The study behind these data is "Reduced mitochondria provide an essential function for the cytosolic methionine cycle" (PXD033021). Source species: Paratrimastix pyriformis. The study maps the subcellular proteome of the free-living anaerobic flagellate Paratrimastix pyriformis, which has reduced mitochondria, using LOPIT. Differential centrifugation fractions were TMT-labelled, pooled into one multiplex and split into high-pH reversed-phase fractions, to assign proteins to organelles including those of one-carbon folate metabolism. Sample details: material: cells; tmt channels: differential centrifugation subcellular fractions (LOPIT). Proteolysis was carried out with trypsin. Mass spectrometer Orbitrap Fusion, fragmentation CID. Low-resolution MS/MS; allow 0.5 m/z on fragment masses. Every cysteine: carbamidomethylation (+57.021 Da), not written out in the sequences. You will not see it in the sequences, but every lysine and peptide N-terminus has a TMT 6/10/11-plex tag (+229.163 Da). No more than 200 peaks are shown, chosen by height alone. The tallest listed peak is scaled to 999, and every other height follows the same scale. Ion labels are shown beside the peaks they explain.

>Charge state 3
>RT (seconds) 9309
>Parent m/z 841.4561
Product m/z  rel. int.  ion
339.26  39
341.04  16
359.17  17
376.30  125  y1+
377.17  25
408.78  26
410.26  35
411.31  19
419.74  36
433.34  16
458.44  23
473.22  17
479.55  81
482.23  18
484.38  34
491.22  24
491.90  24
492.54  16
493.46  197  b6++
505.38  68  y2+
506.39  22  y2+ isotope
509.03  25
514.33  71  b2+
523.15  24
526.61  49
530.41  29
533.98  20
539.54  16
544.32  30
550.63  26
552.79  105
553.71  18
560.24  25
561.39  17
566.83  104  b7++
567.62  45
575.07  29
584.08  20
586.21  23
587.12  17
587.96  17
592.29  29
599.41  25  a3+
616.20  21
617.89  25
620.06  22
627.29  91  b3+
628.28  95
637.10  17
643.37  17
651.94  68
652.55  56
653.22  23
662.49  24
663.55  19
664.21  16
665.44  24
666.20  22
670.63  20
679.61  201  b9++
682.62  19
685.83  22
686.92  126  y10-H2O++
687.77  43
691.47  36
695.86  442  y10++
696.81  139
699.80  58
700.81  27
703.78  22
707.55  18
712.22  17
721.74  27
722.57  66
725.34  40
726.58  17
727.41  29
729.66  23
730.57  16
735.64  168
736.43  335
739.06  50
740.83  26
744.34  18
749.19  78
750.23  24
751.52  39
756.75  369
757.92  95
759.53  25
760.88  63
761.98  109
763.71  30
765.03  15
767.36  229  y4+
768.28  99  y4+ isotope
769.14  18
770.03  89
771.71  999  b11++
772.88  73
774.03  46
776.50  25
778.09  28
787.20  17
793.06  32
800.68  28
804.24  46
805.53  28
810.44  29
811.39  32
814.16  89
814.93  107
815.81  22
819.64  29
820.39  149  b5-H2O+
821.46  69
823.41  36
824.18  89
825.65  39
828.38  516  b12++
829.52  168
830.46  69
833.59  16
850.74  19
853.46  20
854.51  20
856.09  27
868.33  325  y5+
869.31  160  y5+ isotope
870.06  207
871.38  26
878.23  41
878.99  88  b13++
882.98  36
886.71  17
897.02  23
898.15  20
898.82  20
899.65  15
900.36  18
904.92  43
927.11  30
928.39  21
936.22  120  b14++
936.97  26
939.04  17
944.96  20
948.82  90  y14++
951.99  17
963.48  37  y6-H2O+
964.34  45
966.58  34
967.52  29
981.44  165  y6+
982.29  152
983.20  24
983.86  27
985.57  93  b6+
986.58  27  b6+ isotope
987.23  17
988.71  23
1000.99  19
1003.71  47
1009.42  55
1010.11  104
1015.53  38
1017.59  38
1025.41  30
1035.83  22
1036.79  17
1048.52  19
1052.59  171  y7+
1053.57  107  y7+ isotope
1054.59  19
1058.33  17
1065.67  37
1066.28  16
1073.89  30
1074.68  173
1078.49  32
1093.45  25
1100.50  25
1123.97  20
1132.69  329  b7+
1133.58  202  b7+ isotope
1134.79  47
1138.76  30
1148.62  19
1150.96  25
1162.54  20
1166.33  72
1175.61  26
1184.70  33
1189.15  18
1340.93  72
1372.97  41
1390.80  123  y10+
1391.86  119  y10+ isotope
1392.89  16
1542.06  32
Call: FHLPNFFPQLALTDM[Oxidation]EK
Confidence: confident
Precursor error: +0.8 ppm | Matched intensity: 44% | Bond coverage: 12 of 16 | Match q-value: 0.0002 | From protein: Nucleolar protein 56 (PAPYR_10545, A0ABQ8UBD6) | Residues: 942-958